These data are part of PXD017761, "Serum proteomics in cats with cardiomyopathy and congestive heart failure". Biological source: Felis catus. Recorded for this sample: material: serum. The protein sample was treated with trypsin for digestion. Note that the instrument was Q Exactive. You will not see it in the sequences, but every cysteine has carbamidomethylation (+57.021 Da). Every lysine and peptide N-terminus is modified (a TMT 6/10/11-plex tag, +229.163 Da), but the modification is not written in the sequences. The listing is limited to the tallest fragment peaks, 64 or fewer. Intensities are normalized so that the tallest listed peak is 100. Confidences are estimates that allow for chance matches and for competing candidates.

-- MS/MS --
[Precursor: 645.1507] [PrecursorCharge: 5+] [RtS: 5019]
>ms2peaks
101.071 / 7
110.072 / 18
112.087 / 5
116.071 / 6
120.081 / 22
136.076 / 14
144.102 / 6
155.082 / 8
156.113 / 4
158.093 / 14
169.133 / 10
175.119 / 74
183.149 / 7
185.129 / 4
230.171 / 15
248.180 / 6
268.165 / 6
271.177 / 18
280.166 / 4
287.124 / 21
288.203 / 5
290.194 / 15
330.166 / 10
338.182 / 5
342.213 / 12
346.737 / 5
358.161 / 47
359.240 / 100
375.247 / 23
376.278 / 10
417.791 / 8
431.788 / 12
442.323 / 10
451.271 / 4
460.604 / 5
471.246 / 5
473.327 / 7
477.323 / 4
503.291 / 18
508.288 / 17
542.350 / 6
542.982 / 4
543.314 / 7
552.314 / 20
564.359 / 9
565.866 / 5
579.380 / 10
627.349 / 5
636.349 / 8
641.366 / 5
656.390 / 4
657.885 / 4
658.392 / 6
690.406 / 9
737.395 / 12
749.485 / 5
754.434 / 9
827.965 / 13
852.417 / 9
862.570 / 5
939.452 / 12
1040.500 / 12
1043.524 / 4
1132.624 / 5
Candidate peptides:
1. LVHLGLPAM(+15.99)EHQFPLGPVTSDTQGLYR [good, 85%]
Mods: oxidation on M9
Elemental formula: C143[13C]4H230N37[15N]O41S
Theoretical neutral mass: 3220.6906 Da
Error: +8.2 ppm
Backbone bonds with an ion: 14 of 26
From protein: Ig-like domain-containing protein (A1BG, A0ABI8APP3)
Position in protein: 69-95
Protein's organism: Felis catus
Measured neutral mass: 3220.717 Da
Fragment matches:
175.119	y1+
375.247	b5++
120.081	immonium F
110.072	immonium H
508.288	y4+
290.194	b3++
230.171	intact tag
136.076	immonium Y
158.093	y1-NH3+
737.395	y6+
939.452	y8+
431.788	b6++
1040.500	y9+
442.323	b2+
579.380	b3+
852.417	y7+
636.349	y5+
101.071	immonium Q
268.165	int GLP
338.182	y2+
862.570	b6+
112.087	immonium R-NH3
749.485	b5+
346.737	b4++
451.271	y3+